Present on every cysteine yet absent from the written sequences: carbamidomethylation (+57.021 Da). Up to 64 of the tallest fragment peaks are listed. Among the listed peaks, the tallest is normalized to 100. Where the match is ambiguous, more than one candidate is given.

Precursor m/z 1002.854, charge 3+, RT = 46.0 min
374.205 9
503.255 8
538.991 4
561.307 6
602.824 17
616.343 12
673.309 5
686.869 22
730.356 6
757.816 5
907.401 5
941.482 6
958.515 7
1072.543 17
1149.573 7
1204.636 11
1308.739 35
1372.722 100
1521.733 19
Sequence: M(+15.99)LLEIPSGGSAFSSAGIPAPFM(+15.99)SVIVNPGK
Probability correct: 60%
Other possibilities: none of these, 40%
Precursor neutral mass: 3005.540 Da
Peak annotations: 374.21 b3, 503.26 b4, 602.82 y11²⁺, 616.34 b5, 686.87 y13²⁺, 1072.54 b11, 1204.64 y11, 1308.74 y13-CH4SO, 1372.72 y13, 1521.73 b16

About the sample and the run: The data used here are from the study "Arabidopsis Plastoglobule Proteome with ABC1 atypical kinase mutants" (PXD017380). The sample originates from Arabidopsis thaliana. Sample conditions: strain: Col-0; time: 2.5 weeks growth; medium: soil, 16 hour photoperiod. Protein cleavage by trypsin. Spectra from Q Exactive.